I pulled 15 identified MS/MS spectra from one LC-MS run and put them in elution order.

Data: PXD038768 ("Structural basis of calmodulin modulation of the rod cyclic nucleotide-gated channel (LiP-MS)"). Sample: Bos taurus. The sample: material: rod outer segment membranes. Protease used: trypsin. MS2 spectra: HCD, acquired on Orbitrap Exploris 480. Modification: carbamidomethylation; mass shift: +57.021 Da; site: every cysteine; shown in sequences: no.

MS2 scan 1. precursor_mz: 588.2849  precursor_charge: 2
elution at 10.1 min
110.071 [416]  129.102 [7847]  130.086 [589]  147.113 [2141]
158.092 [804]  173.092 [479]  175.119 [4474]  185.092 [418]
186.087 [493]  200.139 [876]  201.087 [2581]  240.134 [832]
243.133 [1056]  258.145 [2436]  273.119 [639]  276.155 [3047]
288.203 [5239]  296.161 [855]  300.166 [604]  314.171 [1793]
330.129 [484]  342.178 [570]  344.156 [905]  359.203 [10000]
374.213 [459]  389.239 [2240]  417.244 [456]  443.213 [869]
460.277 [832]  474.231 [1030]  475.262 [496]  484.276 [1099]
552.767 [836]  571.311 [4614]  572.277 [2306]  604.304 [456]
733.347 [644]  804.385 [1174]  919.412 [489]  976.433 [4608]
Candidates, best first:
1. AKGDAEETAQR [99%]
Elemental formula: C46H78N16O20
Precursor mass error: -2.2 ppm
Order not shown by the fragments: A9-Q10
Ion assignments: y1-NH3 at 158.092 | y1 at 175.119 | b2 at 200.139 | b3-NH3 at 240.134 | internal AEE at 330.129 | y3 at 374.213 | y4 at 475.262 | y10++ at 552.767 | y5 at 604.304 | y6 at 733.347 | y7 at 804.385 | y8 at 919.412 | y9 at 976.433

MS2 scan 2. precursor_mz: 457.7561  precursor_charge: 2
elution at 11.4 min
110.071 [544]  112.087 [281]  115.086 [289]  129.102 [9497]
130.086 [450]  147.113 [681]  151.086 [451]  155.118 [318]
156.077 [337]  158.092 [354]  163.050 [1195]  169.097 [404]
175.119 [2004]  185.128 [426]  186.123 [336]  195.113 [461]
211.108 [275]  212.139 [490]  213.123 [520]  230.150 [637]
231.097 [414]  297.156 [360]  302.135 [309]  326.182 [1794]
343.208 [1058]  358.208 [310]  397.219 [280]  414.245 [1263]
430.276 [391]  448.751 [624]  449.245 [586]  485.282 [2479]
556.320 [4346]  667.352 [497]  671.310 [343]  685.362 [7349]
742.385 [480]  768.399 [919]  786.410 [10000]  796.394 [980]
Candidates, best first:
1. KTEAAAPAR [99%]
Elemental formula: C38H67N13O13
Precursor mass error: -0.5 ppm
Order not shown by the fragments: P7-A8
Ion assignments: imm(R-NH3) at 112.087 | y1-NH3 at 158.092 | internal AP at 169.097 | y1 at 175.119 | b2-H2O at 212.139 | b2-NH3 at 213.123 | b2 at 230.150 | internal TE at 231.097 | internal TEA at 302.135 | y3-NH3 at 326.182 | y3 at 343.208 | y4-NH3 at 397.219 | y4 at 414.245 | precursor-H2O++ at 448.751 | precursor-NH3++ at 449.245 | y5 at 485.282 | y6 at 556.320 | y7-H2O at 667.352 | y7 at 685.362 | y8-H2O at 768.399 | y8 at 786.410

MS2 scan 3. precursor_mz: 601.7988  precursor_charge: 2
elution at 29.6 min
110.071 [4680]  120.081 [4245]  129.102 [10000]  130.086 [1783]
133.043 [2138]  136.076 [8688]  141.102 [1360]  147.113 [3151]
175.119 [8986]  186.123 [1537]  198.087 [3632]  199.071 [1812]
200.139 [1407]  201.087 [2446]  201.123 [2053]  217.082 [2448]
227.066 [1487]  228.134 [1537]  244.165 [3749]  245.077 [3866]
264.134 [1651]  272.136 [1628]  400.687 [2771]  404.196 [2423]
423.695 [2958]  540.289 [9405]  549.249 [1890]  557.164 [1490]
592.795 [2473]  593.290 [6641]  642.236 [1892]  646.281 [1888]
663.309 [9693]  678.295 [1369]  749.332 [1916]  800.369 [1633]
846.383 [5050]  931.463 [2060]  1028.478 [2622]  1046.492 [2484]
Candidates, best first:
1. RDYIDHVER [99%]
Elemental formula: C51H79N17O17
Precursor mass error: -0.8 ppm
Order not shown by the fragments: Y3-D5, V7-E8
Ion assignments: imm(H) at 110.071 | imm(Y) at 136.076 | y1 at 175.119 | b2 at 272.136 | b6++ at 400.687 | y4 at 540.289 | precursor-H2O++ at 592.795 | precursor-NH3++ at 593.290 | b5-NH3 at 646.281 | b5 at 663.309 | b6 at 800.369 | y7 at 931.463 | b8 at 1028.478 | y8 at 1046.492

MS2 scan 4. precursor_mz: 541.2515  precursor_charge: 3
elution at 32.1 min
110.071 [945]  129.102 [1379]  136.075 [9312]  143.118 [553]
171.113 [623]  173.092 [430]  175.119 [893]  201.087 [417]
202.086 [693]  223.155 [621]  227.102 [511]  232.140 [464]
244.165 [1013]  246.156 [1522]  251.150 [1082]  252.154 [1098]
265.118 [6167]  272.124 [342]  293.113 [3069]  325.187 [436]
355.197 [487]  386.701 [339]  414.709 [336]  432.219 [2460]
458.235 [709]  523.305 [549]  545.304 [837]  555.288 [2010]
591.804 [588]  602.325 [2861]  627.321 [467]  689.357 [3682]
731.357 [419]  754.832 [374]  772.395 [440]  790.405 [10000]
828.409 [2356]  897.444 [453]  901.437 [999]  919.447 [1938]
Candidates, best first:
1. IGQECHDVQPPEGR [90%]
Elemental formula: C66H104N22O24S
Precursor mass error: +0.7 ppm
Order not shown by the fragments: Q3-H6, D7-Q9, P11-E12
Ion assignments: imm(H) at 110.071 | a2 at 143.118 | b2 at 171.113 | y1 at 175.119 | y2 at 232.140 | y4 at 458.235 | y5 at 555.288 | y13++ at 754.832 | y8 at 897.444
Probably co-isolated: YETSGIGEAR (2+), giving y2 at 246.156 | b2 at 293.113 | y4 at 432.219 | y5 at 545.304 | y6 at 602.325 | y7 at 689.357 | y8 at 790.405 | y9 at 919.447

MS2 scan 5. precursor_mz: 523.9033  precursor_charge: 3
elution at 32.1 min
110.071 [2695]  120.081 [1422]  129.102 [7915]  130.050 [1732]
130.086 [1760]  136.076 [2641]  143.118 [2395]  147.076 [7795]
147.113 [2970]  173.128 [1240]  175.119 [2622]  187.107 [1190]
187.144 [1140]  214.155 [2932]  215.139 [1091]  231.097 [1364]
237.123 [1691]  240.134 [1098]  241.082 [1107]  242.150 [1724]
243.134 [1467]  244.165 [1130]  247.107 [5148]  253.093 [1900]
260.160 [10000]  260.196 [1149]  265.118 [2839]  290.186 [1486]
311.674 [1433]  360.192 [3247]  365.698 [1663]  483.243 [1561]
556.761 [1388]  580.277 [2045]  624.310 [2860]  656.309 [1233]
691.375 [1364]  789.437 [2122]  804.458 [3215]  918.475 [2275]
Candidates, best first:
1. EEAQM(ox)EVDQYRR [90%]
Elemental formula: C63H100N20O25S
Precursor mass error: -0.5 ppm
Order not shown by the fragments: A3-Q4, E6-D8, Q9-R11
Ion assignments: imm(Y) at 136.076 | y1 at 175.119 | a2 at 231.097 | b2-H2O at 241.082 | y4++ at 311.674 | y7++ at 483.243 | y8++ at 556.761 | y10-CH4SO++ at 624.310 | y10++ at 656.309

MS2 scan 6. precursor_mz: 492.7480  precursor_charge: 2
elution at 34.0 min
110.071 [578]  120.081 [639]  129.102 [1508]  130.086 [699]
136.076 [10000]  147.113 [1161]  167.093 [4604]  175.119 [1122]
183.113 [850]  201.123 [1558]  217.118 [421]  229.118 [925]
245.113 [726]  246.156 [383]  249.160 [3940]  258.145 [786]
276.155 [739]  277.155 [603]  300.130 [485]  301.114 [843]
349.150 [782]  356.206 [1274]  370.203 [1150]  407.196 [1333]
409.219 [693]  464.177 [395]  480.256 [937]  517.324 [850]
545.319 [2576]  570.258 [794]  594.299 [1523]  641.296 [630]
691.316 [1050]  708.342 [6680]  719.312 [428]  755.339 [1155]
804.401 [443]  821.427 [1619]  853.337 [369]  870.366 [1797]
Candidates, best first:
1. YLNNAYAR [99%]
Elemental formula: C44H65N13O13
Precursor mass error: -1.0 ppm
Order not shown by the fragments: none
Ion assignments: imm(Y) at 136.076 | y1 at 175.119 | y2 at 246.156 | a2 at 249.160 | b2 at 277.155 | internal NNA at 300.130 | internal NAY at 349.150 | y3 at 409.219 | y4 at 480.256 | y5 at 594.299 | y6-NH3 at 691.316 | y6 at 708.342 | y7-NH3 at 804.401 | y7 at 821.427

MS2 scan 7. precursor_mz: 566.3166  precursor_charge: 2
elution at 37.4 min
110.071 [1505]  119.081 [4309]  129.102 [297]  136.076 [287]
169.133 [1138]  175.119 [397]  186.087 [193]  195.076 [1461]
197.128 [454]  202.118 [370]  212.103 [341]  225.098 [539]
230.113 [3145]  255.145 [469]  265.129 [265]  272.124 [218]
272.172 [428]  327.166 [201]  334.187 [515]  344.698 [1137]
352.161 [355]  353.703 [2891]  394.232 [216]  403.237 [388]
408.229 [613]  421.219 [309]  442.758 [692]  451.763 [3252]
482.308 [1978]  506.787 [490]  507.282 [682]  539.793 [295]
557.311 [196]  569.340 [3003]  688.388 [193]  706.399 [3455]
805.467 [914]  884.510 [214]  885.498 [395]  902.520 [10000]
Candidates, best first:
1. TQPVHSPLPR [99%]
Elemental formula: C50H82N16O14
Precursor mass error: -0.9 ppm
Order not shown by the fragments: T1-Q2, P7-L8
Ion assignments: imm(H) at 110.071 | internal PV-CO at 169.133 | y1 at 175.119 | internal PV at 197.128 | a2 at 202.118 | b2-H2O at 212.103 | internal HS at 225.098 | b2 at 230.113 | y2-NH3 at 255.145 | y2 at 272.172 | b3 at 327.166 | internal PVH at 334.187 | y6-H2O++ at 344.698 | y6++ at 353.703 | y7-H2O++ at 394.232 | y7++ at 403.237 | internal PVHS at 421.219 | y8-H2O++ at 442.758 | y8++ at 451.763 | y4 at 482.308 | y9-H2O++ at 506.787 | y9-NH3++ at 507.282 | precursor-H2O++ at 557.311 | y5 at 569.340 | y6-H2O at 688.388 | y6 at 706.399 | y7 at 805.467 | y8-H2O at 884.510 | y8-NH3 at 885.498 | y8 at 902.520

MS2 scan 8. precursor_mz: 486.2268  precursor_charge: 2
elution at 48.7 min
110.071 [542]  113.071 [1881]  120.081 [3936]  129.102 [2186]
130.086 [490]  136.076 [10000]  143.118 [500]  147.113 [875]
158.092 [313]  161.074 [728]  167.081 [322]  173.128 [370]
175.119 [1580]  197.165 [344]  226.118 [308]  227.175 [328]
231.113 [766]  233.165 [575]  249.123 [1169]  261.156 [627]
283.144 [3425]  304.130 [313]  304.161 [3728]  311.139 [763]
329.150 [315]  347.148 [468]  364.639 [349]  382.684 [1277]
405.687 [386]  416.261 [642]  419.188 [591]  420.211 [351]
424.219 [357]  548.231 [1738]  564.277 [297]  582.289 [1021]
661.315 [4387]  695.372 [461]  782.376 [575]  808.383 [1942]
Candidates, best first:
1. YFIEDER [99%]
Elemental formula: C44H62N10O15
Precursor mass error: -0.6 ppm
Order not shown by the fragments: none
Ion assignments: imm(F) at 120.081 | imm(Y) at 136.076 | y1-NH3 at 158.092 | y1 at 175.119 | a2 at 283.144 | y2 at 304.161 | b2 at 311.139 | y3 at 419.188 | b3 at 424.219 | y4 at 548.231 | y5 at 661.315 | y6 at 808.383

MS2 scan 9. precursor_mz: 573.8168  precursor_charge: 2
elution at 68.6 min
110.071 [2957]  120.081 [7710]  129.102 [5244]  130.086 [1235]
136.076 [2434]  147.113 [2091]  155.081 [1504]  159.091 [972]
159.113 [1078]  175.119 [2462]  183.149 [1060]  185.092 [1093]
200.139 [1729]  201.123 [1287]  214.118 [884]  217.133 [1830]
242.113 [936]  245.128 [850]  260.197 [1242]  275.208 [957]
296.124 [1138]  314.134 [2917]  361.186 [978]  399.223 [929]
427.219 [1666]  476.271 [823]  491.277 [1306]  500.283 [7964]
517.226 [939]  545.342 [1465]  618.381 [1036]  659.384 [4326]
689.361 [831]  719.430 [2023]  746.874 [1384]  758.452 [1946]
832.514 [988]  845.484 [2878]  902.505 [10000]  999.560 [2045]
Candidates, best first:
1. FPGSVNSAVLR [99%]
Elemental formula: C51H83N15O15
Precursor mass error: -0.2 ppm
Order not shown by the fragments: S7-L10
Ion assignments: imm(F) at 120.081 | internal PG at 155.081 | y1 at 175.119 | internal VN at 214.118 | a2 at 217.133 | internal PGS at 242.113 | b2 at 245.128 | y10-H2O++ at 491.277 | y10++ at 500.283 | y5 at 545.342 | y6 at 659.384 | y7 at 758.452 | y8 at 845.484 | y9 at 902.505 | y10 at 999.560

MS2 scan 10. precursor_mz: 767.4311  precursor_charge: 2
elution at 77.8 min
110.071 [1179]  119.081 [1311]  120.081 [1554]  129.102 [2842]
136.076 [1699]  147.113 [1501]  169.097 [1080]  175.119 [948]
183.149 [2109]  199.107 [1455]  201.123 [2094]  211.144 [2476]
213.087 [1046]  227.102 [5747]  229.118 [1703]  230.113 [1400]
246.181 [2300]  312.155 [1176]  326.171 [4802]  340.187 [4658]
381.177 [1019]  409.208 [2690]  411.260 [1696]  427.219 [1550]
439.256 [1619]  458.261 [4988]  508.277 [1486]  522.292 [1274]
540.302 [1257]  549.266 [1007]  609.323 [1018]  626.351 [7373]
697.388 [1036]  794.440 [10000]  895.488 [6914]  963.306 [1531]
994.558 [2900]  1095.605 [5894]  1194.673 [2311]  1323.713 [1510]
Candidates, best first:
1. LPEVTVTPAPAPDVK [99%]
Elemental formula: C70H116N16O22
Precursor mass error: +1.7 ppm
Order not shown by the fragments: L1-P2, P10-A11, P12-D13
Ion assignments: y1-H2O at 129.102 | y1 at 147.113 | internal PA at 169.097 | a2 at 183.149 | internal TP at 199.107 | internal VT at 201.123 | b2 at 211.144 | internal PD at 213.087 | internal PE at 227.102 | internal EV at 229.118 | y2 at 246.181 | internal PDV at 312.155 | internal PEV at 326.171 | b3 at 340.187 | internal PAPD at 381.177 | a4 at 411.260 | internal PEVT at 427.219 | b4 at 439.256 | y4 at 458.261 | b5-H2O at 522.292 | b5 at 540.302 | internal PAPAPD at 549.266 | y6-NH3 at 609.323 | y6 at 626.351 | y7 at 697.388 | y8 at 794.440 | y9 at 895.488 | y10 at 994.558 | y11 at 1095.605 | y12 at 1194.673 | y13 at 1323.713

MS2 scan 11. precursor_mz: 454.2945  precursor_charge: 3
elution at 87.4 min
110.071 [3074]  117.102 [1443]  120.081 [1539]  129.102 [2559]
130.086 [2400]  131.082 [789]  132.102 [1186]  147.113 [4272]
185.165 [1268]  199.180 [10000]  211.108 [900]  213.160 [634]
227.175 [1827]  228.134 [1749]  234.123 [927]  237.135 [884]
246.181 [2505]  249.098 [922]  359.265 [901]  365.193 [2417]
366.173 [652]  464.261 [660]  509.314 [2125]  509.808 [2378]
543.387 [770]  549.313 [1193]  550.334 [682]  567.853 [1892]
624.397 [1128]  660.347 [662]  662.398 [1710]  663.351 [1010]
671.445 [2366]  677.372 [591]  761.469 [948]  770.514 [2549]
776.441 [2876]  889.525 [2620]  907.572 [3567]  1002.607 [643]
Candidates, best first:
1. LIVQHVQALLVK [99%]
Elemental formula: C64H113N17O15
Precursor mass error: +1.1 ppm
Order not shown by the fragments: V3-Q4
Ion assignments: imm(H) at 110.071 | y1-H2O at 129.102 | y1-NH3 at 130.086 | y1 at 147.113 | internal IV-CO at 185.165 | a2 at 199.180 | internal IV at 213.160 | b2 at 227.175 | internal VQ at 228.134 | internal HV at 237.135 | y2 at 246.181 | y3 at 359.265 | internal VQH at 365.193 | internal VQHV at 464.261 | y9-NH3++ at 509.808 | y5 at 543.387 | y10++ at 567.853 | y11++ at 624.397 | y6 at 671.445 | y7 at 770.514 | b8 at 889.525 | y8 at 907.572 | b9 at 1002.607

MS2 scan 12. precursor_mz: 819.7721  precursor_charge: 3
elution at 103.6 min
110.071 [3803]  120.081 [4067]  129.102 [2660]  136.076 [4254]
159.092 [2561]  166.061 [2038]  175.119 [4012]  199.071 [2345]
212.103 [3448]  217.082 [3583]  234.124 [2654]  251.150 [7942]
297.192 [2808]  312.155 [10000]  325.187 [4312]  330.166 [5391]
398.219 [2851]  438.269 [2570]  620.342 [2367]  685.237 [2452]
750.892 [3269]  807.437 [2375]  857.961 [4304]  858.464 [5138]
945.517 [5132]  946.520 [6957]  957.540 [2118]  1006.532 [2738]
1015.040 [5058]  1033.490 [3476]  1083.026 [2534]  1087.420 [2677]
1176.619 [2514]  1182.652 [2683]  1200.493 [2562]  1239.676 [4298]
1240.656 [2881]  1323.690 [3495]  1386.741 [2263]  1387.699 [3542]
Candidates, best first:
1. DTLVSNLTLNFGPQHPAAHGVLR [90%]
Elemental formula: C109H173N33O32
Precursor mass error: +0.8 ppm
Order not shown by the fragments: D1-T2, S5-L7, P13-L22
Ion assignments: imm(H) at 110.071 | imm(F) at 120.081 | y1 at 175.119 | b2-H2O at 199.071 | b2 at 217.082 | b3-H2O at 312.155 | b3 at 330.166 | y12++ at 620.342 | y14++ at 750.892 | y15++ at 807.437 | y16++ at 857.961 | y16++ isotope at 858.464 | y19-NH3++ at 1006.532 | y19++ at 1015.040 | y11 at 1182.652 | y12 at 1239.676 | y13 at 1386.741

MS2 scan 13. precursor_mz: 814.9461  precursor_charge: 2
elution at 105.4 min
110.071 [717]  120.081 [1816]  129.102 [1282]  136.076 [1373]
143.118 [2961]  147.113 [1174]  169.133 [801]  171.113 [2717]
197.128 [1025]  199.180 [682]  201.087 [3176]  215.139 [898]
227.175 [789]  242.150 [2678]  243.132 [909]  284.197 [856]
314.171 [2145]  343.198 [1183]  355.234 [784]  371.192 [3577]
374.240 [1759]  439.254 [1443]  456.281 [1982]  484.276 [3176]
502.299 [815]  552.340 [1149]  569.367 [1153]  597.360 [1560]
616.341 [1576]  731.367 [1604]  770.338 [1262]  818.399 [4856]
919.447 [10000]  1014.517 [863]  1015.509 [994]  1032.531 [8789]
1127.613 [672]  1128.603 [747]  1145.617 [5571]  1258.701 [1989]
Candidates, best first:
1. GIAELLLTSDNQGGLK [99%]
Elemental formula: C70H121N19O25
Precursor mass error: -0.3 ppm
Order not shown by the fragments: G1-I2, G13-L15
Ion assignments: y1-H2O at 129.102 | a2 at 143.118 | y1 at 147.113 | b2 at 171.113 | internal LT-H2O at 197.128 | internal LL-CO at 199.180 | internal AE at 201.087 | internal LT at 215.139 | internal LL at 227.175 | b3 at 242.150 | internal EL at 243.132 | internal IAE at 314.171 | a4 at 343.198 | b4 at 371.192 | y4 at 374.240 | a5 at 456.281 | b5 at 484.276 | y5 at 502.299 | a6 at 569.367 | b6 at 597.360 | y6 at 616.341 | y7 at 731.367 | y8 at 818.399 | y9 at 919.447 | y10-H2O at 1014.517 | y10-NH3 at 1015.509 | y10 at 1032.531 | y11 at 1145.617 | y12 at 1258.701

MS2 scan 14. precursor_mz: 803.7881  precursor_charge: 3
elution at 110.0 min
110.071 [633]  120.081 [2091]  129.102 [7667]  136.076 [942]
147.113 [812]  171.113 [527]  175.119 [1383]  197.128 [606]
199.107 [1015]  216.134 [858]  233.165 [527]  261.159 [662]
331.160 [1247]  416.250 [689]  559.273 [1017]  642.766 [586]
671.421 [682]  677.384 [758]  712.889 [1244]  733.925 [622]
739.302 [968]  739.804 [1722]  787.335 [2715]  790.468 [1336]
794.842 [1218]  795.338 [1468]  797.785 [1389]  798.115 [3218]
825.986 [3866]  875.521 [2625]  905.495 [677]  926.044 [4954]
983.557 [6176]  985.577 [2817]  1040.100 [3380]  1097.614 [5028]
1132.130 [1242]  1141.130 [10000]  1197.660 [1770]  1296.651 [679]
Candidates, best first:
1. KSDLDTVALLRPDGSAVAVVLNR [99%]
Elemental formula: C104H181N31O34
Precursor mass error: +1.6 ppm
Order not shown by the fragments: P12-D13, G14-V17, V19-N22
Ion assignments: internal VA at 171.113 | y1 at 175.119 | b2-NH3 at 199.107 | b2 at 216.134 | b3 at 331.160 | b5 at 559.273 | y6 at 671.421 | y13++ at 677.384 | b13++ at 712.889 | y14++ at 733.925 | y15++ at 790.468 | precursor-H2O+++ at 797.785 | precursor-NH3+++ at 798.115 | y16++ at 825.986 | y17++ at 875.521 | b18++ at 905.495 | y18++ at 926.044 | y19++ at 983.557 | y10 at 985.577 | y20++ at 1040.100 | y21++ at 1097.614 | y22-H2O++ at 1132.130 | y22++ at 1141.130 | y12 at 1197.660

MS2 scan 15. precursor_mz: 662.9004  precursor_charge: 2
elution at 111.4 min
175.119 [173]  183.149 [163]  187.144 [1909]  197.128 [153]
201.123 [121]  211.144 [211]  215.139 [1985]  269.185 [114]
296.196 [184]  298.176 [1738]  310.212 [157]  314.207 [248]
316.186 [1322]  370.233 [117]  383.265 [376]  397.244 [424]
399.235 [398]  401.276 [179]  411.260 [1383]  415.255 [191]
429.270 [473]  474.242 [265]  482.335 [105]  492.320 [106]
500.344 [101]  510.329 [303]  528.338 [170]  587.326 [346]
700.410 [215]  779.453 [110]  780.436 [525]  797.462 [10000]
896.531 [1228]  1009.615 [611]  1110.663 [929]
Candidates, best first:
1. TLTLVPLLANNR [99%]
Elemental formula: C59H105N17O17
Precursor mass error: -0.9 ppm
Order not shown by the fragments: T1-L2, A9-N11
Ion assignments: y1 at 175.119 | internal PL-CO at 183.149 | a2 at 187.144 | b2-H2O at 197.128 | internal PL at 211.144 | b2 at 215.139 | internal TLV-H2O at 296.196 | b3-H2O at 298.176 | internal LVP at 310.212 | internal TLV at 314.207 | b3 at 316.186 | y7++ at 399.235 | a4 at 401.276 | b4-H2O at 411.260 | b4 at 429.270 | y4 at 474.242 | a5 at 500.344 | b5-H2O at 510.329 | b5 at 528.338 | y5 at 587.326 | y6 at 700.410 | y7-NH3 at 780.436 | y7 at 797.462 | y8 at 896.531 | y9 at 1009.615 | y10 at 1110.663